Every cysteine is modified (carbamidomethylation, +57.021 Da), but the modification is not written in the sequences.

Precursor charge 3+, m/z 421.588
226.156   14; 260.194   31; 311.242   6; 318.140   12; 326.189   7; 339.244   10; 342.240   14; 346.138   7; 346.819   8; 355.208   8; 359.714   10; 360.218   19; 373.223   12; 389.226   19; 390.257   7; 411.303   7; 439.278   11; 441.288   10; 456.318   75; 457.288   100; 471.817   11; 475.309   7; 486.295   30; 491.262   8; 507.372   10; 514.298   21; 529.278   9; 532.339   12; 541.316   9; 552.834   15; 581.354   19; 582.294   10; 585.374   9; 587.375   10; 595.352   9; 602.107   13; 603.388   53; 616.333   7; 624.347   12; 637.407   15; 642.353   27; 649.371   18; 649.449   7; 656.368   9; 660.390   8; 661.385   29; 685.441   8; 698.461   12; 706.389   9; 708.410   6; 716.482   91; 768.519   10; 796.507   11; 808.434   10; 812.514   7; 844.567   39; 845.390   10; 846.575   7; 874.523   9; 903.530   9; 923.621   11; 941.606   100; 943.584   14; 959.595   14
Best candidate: TGYPKLFPVLK
ID confidence: 0.99
Modified residues: none; Chemical formula: C63H99N13O14; Measured neutral mass: 1261.742 Da
What each peak is: internal-PK 226.156, y2 260.194, y3-NH3 342.240, y4 456.318, b5-H2O 529.278, y9++ 552.834, y10++ 581.354, y5 603.388, b6-H2O 642.353, y6 716.482, y7 844.567, y8 941.606

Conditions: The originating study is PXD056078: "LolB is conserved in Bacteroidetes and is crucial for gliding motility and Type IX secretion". This one is from Flavobacterium johnsoniae. The digest was prepared with trypsin. Instrument of acquisition: timsTOF Pro.